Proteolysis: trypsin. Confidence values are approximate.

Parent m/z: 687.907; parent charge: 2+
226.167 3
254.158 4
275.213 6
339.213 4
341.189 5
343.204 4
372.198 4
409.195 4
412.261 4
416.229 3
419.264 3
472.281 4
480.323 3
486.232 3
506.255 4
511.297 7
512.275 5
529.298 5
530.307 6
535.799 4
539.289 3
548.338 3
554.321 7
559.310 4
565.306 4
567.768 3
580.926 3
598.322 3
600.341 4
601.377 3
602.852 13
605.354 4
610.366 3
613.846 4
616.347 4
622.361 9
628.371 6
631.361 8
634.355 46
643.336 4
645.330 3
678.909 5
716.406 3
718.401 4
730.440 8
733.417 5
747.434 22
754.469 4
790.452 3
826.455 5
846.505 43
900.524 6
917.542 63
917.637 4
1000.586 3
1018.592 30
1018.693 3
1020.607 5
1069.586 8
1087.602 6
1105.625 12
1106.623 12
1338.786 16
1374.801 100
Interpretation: LGVSTAVLSQGSKK [0.99]
Modifications: none; Chemical formula: C59H107N17O20; Theoretical neutral mass: 1373.7878 Da; Intensity explained: 69%; Stretches of unproven order: S9-Q10, G11-S12
Interpreted peaks: y2 (275.213), y4 (419.264), y6 (634.355), y7 (747.434), y8 (846.505), y9 (917.542), y10 (1018.592), y11 (1105.625), y12^2 (602.852), y13^2 (631.361), b6 (529.298), b7 (628.371), y6-H2O (616.347), y9-NH3 (900.524), y10-H2O (1000.586), y11-H2O (1087.602), y13-H2O^2 (622.361), b6-H2O (511.297), b7-H2O (610.366), prec-H2O^2 (678.909), prec (1374.801), y11 iso1 (1106.623)